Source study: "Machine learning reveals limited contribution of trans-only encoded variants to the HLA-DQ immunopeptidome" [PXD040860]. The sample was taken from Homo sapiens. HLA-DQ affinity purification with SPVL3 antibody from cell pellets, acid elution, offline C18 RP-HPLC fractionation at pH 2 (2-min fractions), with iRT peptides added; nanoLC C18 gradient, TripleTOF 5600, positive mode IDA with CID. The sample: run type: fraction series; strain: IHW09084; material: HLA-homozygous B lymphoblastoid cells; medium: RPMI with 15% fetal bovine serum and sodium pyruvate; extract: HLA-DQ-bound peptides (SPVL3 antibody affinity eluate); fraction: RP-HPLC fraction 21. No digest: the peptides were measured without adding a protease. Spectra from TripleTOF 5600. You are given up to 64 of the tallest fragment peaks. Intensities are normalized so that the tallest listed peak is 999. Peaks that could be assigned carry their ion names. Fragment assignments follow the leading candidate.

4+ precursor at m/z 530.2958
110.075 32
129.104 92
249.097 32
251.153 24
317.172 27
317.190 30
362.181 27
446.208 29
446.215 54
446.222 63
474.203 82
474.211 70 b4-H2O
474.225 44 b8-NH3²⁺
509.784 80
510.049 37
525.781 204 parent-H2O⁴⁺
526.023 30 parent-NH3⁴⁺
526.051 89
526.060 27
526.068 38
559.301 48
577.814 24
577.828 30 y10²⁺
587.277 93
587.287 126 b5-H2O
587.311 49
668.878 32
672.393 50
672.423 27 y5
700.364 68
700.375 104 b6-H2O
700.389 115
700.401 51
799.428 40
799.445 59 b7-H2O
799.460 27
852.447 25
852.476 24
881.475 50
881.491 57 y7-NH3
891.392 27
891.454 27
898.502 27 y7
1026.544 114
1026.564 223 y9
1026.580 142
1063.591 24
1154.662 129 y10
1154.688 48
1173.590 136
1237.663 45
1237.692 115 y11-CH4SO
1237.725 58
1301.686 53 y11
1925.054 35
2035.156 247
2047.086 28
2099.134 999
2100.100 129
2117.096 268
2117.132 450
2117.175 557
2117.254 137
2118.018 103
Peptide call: EPQHLLVM[Oxidation]KGAPERILDR - 90%
Modifications: oxidation on M8
Molecular formula: C92H156N28O27S
Mass error: +5.9 ppm
Share of listed intensity explained: 21%
Bond coverage: 5 of 17
Neutral mass: 2117.154 Da
Order not shown by the fragments: E1-V7, G10-A11, P12-E13, R14-R18